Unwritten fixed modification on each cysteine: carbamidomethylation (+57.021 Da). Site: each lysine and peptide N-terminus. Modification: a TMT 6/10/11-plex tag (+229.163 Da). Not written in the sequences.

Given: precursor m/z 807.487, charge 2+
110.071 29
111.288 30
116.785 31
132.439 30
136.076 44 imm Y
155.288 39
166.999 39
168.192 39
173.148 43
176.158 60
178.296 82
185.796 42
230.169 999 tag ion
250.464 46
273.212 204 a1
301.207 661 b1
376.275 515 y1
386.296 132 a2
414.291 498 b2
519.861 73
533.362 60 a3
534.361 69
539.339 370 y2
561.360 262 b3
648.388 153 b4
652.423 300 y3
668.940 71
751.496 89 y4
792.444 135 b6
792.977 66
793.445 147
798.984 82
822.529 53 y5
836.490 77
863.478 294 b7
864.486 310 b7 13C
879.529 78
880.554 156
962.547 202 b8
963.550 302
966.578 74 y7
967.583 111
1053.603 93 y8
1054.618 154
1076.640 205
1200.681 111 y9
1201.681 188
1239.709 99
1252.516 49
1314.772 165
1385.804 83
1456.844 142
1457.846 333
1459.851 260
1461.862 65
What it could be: {"ALFSSGAVLYK": "99%"}
Modifications: only the fixed ones
Calculated mass: 1612.9594 Da
Intensity explained: 61%
Cleavages seen: 9 of 10

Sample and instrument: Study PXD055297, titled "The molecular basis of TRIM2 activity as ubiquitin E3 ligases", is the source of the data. Organisms in this study: Homo sapiens and Mus musculus. Experimental condition: method: TMT isobaric labelling, high pH reversed-phase fractionation, nanoLC-MS/MS DDA; fraction: fraction 7. Proteins were cut into peptides with trypsin. Frag. method: HCD.